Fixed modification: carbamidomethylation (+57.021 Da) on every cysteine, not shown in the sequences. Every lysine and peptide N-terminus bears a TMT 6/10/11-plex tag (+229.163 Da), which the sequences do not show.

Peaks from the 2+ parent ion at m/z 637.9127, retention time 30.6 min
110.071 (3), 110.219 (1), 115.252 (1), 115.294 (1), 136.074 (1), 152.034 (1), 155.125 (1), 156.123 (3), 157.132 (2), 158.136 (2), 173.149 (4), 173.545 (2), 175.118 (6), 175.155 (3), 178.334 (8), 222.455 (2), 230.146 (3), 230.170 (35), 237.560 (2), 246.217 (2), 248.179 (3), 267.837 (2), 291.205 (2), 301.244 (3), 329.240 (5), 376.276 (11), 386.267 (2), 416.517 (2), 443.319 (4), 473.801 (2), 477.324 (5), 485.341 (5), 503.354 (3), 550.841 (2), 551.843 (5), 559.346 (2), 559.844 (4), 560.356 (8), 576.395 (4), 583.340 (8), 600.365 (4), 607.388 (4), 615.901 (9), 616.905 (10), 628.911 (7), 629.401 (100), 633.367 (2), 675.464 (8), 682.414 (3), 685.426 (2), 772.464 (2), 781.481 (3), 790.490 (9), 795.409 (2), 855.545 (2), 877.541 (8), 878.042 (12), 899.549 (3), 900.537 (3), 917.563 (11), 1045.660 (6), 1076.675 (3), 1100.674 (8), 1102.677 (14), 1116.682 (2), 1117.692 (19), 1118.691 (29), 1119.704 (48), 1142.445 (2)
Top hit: VRDVVTK (0.99)
Mods: only the fixed ones | Theoretical neutral mass: 1273.8124 Da | Protein: Heat shock protein 75 kDa, mitochondrial (TRAP1, Q12931) | Protein's organism: Homo sapiens | Residues the ladder does not order: none
Peak labels: 629.40 p-NH3 2+; 230.17 intact tag; 376.28 y1; 790.49 y5; 675.46 y4; 583.34 b3-NH3; 628.91 p-H2O 2+; 485.34 b2; 329.24 b1; 477.32 y2; 600.37 b3; 576.40 y3; 682.41 b4-NH3; 899.55 b6; 301.24 a1; 781.48 b5-NH3; 473.80 y6 2+

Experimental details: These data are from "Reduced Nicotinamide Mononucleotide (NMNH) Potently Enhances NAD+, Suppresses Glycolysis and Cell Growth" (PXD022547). Organism: Homo sapiens. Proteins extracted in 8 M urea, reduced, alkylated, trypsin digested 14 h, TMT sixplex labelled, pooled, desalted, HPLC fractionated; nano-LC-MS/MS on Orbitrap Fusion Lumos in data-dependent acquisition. Sample conditions: material: cultured cells. Proteins were cut into peptides with trypsin. The spectra come from Orbitrap Fusion Lumos, and fragmentation was by HCD.